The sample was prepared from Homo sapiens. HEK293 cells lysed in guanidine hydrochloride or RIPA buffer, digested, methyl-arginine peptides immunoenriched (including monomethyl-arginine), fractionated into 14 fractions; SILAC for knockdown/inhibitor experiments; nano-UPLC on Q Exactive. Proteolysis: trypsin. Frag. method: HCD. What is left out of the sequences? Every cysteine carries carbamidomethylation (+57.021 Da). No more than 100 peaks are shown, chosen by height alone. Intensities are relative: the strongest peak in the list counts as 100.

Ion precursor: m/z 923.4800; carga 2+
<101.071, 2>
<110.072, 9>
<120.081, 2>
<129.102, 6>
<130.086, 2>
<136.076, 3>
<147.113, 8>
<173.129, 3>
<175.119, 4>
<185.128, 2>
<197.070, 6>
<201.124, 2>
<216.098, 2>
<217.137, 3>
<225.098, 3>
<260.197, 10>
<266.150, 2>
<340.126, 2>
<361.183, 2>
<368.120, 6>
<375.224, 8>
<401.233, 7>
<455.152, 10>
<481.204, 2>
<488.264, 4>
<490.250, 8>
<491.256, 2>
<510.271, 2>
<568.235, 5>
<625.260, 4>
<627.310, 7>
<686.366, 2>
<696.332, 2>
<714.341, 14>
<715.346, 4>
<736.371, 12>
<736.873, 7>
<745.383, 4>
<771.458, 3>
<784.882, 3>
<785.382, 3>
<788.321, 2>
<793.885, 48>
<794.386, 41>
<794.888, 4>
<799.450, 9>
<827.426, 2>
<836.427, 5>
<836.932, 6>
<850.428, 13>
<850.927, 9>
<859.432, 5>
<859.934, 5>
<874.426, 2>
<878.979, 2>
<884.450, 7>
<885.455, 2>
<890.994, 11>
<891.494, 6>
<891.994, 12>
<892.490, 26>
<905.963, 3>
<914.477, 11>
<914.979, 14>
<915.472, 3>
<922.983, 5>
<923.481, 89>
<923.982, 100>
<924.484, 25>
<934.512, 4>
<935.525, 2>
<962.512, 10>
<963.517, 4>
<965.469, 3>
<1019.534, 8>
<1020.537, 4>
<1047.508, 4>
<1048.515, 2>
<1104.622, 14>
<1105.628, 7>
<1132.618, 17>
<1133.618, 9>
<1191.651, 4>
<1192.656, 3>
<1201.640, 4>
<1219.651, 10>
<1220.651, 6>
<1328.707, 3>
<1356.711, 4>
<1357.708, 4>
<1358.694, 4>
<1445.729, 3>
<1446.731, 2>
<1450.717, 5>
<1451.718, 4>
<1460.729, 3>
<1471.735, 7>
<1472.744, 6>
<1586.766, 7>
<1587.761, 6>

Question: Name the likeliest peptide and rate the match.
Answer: MLRSPTLYGISHDDLK
Certainty: 99%

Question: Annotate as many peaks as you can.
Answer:
prec²⁺+i 923.982
prec²⁺ 923.481
b14²⁺ 793.885
b14²⁺+i 794.386
prec²⁺+2i 924.484
b10 1132.618
y6 714.341
a10 1104.622
prec-H2O²⁺+i 914.979
b15²⁺ 850.428
b13²⁺ 736.371
prec-H2O²⁺ 914.477
y2 260.197
b11 1219.651
b8 962.512
internal SHDD 455.152
b15²⁺+i 850.927
imm(H) 110.072
b10+i 1133.618
b7 799.450
b9 1019.534
y1 147.113
y4 490.250
y3 375.224
b13 1471.735
b3 401.233
b14 1586.766
y5 627.310
a10+i 1105.628
b13²⁺+i 736.873
y8 884.450
b11+i 1220.651
internal HDD 368.120
y1-H2O 129.102
b13+i 1472.744
b14+i 1587.761
y12 1358.694
b14²⁺+2i 794.888
b11-H2O 1201.640
b8+i 963.517
b4 488.264
b12 1356.711
y9 1047.508
y6+i 715.346
a11 1191.651
b12+i 1357.708
b9+i 1020.537
a8 934.512
prec-H2O²⁺+2i 915.472
a11+i 1192.656
a12 1328.707
a7 771.458
b14-H2O²⁺ 784.882
imm(Y) 136.076
a2 217.137
b14-H2O²⁺+i 785.382
y13 1445.729
internal SH 225.098
internal IS-CO 173.129
y13+i 1446.731
internal SHD 340.126
b6 686.366
y8+i 885.455
y9+i 1048.515
y1-NH3 130.086
y7 827.426
b9²⁺ 510.271
y4+i 491.256
y6-H2O 696.332
internal HDDL 481.204
internal IS 201.124